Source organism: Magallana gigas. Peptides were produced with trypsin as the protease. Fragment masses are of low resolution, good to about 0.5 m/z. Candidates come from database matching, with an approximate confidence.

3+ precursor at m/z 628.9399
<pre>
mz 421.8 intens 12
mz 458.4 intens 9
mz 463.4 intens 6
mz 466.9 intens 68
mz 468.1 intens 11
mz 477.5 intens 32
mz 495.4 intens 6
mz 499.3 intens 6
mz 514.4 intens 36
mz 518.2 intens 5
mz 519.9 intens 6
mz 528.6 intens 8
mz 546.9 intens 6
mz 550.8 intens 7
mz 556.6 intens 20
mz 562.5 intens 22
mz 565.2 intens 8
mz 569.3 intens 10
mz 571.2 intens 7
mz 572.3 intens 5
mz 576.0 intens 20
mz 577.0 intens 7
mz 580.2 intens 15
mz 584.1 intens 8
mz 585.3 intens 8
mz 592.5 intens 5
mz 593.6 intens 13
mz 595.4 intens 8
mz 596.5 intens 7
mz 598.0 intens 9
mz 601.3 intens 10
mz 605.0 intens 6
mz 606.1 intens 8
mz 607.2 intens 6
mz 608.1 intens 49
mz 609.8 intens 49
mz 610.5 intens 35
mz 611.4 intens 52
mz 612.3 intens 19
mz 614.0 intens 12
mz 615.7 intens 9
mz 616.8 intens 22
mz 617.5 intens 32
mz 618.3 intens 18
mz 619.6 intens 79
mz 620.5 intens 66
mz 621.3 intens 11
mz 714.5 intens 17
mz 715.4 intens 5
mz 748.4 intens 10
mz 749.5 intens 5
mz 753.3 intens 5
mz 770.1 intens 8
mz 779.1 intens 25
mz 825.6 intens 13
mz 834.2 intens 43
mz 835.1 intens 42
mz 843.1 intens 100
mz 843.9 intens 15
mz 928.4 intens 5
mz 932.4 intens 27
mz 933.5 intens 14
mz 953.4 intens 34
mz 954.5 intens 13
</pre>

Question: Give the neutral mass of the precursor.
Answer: 1883.798 Da = 3 × (m/z − 1.00728).

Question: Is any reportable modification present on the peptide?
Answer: No, there is none to report.

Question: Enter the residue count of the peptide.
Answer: Length: 16 residues.

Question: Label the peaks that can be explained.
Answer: y(6) = 748.4, y(8) +PS = 932.4, y(8)^2 = 466.9, y(10)^2 +EQ = 595.4, y(12)^2 +TH = 714.5, y(13)^2 +E = 779.1, y(14)^2 +Q = 843.1, y(14)^3 = 562.5, b(8) = 953.4, b(8)^2 = 477.5, b(10)^2 +PS = 569.3, y(6) iso1 = 749.5, y(8) iso1 = 933.5, b(8) iso1 = 954.5

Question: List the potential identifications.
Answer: AEQETHEQPSQNETEK - 0.90

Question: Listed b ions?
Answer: b8 and b10.

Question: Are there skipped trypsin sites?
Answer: No.

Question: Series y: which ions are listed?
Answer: y6, y8, y10, y12, y13 and y14.

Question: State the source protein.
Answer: 5'-AMP-activated protein kinase subunit beta-1 (CGI_10016569, K1R5W2), residues 214 to 229.